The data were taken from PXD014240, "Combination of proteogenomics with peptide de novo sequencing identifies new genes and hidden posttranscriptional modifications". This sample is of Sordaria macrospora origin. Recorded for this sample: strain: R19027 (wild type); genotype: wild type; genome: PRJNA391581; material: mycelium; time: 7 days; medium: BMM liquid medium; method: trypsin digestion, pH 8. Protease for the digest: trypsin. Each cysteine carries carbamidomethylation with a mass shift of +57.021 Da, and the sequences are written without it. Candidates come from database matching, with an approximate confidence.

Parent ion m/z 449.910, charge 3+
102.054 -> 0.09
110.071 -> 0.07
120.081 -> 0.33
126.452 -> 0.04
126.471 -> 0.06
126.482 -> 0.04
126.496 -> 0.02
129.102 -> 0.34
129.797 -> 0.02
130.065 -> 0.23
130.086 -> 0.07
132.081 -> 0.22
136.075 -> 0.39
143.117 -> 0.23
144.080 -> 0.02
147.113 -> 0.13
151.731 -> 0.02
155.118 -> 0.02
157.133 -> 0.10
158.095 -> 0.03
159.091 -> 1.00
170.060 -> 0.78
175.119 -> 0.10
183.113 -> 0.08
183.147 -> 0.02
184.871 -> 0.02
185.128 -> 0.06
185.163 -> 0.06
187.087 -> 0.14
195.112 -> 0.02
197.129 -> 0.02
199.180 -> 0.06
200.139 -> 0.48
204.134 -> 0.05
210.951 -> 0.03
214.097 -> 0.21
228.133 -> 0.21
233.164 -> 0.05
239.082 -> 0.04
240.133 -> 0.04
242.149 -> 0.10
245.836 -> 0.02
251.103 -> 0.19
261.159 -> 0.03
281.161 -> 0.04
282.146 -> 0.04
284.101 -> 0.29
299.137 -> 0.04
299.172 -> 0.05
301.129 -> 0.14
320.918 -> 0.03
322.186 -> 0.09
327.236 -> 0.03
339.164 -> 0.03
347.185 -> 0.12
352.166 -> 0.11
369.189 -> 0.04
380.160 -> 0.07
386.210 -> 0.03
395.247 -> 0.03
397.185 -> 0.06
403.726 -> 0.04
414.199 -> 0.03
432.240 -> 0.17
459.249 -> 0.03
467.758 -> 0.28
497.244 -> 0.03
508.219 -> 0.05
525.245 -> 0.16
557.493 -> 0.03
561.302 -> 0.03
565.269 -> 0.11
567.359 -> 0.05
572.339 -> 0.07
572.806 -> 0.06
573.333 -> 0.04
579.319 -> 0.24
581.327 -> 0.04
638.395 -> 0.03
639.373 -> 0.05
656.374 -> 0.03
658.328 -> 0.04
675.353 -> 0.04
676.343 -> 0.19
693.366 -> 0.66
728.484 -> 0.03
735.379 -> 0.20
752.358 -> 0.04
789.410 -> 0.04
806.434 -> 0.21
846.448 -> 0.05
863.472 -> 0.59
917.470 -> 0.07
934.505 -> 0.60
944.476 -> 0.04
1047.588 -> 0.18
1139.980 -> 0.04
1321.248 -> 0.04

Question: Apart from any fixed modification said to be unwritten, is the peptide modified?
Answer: None.

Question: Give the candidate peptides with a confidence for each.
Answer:
- WNLAGLNEFRK (almost certain, 99%)

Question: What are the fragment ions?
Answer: 102.05 = immonium E | 120.08 = immonium F | 129.10 = y1-H2O | 130.09 = y1-NH3 | 147.11 = y1 | 157.13 = int LA-CO | 159.09 = immonium W | 185.13 = int LA | 200.14 = int NL-CO | 228.13 = int NL | 242.15 = int LAG | 281.16 = y4-H2O 2+ | 284.10 = b2-NH3 | 299.17 = int NLA | 301.13 = b2 | 347.19 = y5 2+ | 397.19 = b3-NH3 | 403.73 = y6 2+ | 414.20 = int GLNE | 432.24 = y7 2+ | 459.25 = y8-NH3 2+ | 467.76 = y8 2+ | 525.25 = b5-NH3 | 572.81 = y10-NH3 2+ | 579.32 = y4 | 581.33 = y10 2+ | 675.35 = y5-H2O | 676.34 = y5-NH3 | 693.37 = y5 | 846.45 = y7-NH3 | 863.47 = y7 | 917.47 = y8-NH3 | 934.51 = y8 | 1047.59 = y9

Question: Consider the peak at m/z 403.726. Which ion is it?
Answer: m/z 403.726, ion y6 2+, the last 6 residues (LNEFRK), charge 2+.